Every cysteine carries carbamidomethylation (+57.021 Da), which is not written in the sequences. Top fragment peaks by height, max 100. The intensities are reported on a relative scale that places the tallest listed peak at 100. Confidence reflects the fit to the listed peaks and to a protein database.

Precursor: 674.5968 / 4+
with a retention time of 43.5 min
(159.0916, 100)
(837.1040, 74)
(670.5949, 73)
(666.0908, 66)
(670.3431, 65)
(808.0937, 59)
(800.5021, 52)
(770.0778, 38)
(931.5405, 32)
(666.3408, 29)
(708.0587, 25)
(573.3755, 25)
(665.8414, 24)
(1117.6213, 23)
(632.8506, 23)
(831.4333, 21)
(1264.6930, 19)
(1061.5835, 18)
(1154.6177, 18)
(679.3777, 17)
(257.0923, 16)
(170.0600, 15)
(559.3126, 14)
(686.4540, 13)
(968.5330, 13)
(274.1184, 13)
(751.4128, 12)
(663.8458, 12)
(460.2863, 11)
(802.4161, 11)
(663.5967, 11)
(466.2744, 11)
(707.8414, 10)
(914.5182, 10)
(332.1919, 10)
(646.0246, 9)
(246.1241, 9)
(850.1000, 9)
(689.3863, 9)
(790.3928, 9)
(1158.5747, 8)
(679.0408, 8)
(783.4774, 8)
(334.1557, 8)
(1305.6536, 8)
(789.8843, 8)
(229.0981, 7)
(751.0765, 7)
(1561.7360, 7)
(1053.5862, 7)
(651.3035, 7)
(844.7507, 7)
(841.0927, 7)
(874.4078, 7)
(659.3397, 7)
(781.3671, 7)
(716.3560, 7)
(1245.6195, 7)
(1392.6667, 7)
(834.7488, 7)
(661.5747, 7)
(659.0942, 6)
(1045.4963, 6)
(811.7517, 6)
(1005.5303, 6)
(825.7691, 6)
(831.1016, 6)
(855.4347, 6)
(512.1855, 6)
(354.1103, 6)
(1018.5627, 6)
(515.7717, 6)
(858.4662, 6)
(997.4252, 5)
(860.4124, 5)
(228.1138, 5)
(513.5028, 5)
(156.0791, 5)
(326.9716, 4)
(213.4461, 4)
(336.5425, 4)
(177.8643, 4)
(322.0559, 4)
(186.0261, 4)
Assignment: WSNGESVTSRDVIFWMNLLKANK
Match probability: 99%
Elemental formula: C121H187N33O35S; Calculated mass: 2694.3588 Da; Bond coverage: 16 of 22; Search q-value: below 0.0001; Protein: Periplasmic oligopeptide-binding protein (oppA, A0A0D8FXN5); Measured neutral mass: 2694.358 Da; Order not fixed by the main ion series: T8-V12, A21-K23
Fragment ions: y(3) at 332.1919 | y(4) at 460.2863 | y(5) at 573.3755 | y(6) at 686.4540 | y(7) at 800.5021 | y(8) at 931.5405 | y(8)^2 at 466.2744 | y(9) at 1117.6213 | y(9)^2 at 559.3126 | y(10) at 1264.6930 | y(10)^2 at 632.8506 | y(11)^2 at 689.3863 | y(16)^2 at 968.5330 | y(16)^3 at 646.0246 | y(17)^3 at 679.0408 | y(18)^2 at 1061.5835 | y(18)^3 at 708.0587 | y(19)^3 at 751.0765 | y(20)^2 at 1154.6177 | y(20)^3 at 770.0778 | y(21)^3 at 808.0937 | y(22)^3 at 837.1040 | b(2) at 274.1184 | b(13)^2 at 716.3560 | b(14)^2 at 789.8843 | y(7)-NH3 at 783.4774 | y(8)-NH3 at 914.5182 | b(12)-NH3^2 at 651.3035 | b(13)-NH3^2 at 707.8414 | b(14)-NH3 at 1561.7360 | b(14)-NH3^2 at 781.3671 | b(15)-NH3^2 at 874.4078 | a(2) at 246.1241 | precursor-NH3^4 at 670.3431 | internal FW at 334.1557 | Imm-W at 159.0916 | precursor-NH3^4 M+1 at 670.5949 | y(17)^3 M+1 at 679.3777 | y(19)^3 M+1 at 751.4128 | b(14)^2 M+1 at 790.3928

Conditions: In terms of species, the sample is from Ferrimicrobium acidiphilum DSM 19497. Sample conditions: strain: DSM 19497; material: cells. enzyme=trypsin. The measurements used Orbitrap Fusion as the mass spectrometer and HCD for fragmentation.